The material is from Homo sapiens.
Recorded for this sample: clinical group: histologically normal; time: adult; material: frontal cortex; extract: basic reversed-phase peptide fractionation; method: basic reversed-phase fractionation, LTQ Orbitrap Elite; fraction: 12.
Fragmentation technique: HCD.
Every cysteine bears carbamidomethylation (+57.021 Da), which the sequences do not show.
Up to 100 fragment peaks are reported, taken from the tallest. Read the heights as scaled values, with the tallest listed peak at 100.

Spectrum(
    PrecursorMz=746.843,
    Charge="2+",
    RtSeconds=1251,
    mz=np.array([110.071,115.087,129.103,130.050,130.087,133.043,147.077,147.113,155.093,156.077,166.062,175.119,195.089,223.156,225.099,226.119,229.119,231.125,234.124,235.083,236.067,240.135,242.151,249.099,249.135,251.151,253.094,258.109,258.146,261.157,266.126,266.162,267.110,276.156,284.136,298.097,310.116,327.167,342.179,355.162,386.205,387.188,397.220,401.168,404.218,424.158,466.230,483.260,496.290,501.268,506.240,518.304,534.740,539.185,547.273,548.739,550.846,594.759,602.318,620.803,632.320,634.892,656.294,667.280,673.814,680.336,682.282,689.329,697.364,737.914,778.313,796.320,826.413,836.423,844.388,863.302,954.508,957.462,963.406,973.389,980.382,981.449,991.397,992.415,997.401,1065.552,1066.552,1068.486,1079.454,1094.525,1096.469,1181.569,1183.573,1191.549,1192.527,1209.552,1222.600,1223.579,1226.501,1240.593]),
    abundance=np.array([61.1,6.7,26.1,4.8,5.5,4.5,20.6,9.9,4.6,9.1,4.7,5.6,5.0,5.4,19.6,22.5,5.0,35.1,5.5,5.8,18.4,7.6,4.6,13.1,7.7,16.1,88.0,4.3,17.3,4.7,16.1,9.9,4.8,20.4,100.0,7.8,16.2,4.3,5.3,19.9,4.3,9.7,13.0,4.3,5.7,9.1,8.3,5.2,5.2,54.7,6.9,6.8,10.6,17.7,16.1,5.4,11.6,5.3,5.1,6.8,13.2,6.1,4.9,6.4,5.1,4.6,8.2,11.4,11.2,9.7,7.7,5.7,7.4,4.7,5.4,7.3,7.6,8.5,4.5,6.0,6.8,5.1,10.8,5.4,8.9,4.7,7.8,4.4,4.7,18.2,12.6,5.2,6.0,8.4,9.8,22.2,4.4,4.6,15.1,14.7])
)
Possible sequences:
1. DHGNDKESNVLHQ 0.99
Mods: none
Calculated monoisotopic mass: 1491.6702 Da
Matched intensity: 51%
Backbone bonds with an ion: 11 of 12
Protein: Translation initiation factor IF-3, mitochondrial (MTIF3, Q9H2K0)
Organism: Homo sapiens
Measured neutral mass: 1491.671 Da
Order not shown by the fragments: S8-N9
Explained peaks: imm. H (110.07), y1-NH3 (130.05), y1 (147.08), int. HG (195.09), int. LH-CO (223.16), a2 (225.10), b2-H2O (235.08), int. KE-H2O (240.14), int. LH (251.15), b2 (253.09), int. KE (258.15), y2-H2O (266.13), y2-NH3 (267.11), y2 (284.14), b3 (310.12), y3 (397.22), b4 (424.16), y4 (496.29), b5 (539.19), b10^2 (548.74), y11^2 (620.80), b6 (667.28), b12^2 (673.81), y6-NH3 (680.34), y12^2 (689.33), y6 (697.36), b7-H2O (778.31), b7 (796.32), y7 (826.41), y8 (954.51), b9-NH3 (980.38), b9 (997.40), b10 (1096.47), y10 (1183.57), b11-H2O (1191.55), b11-NH3 (1192.53), b11 (1209.55), y11-NH3 (1223.58), y11 (1240.59)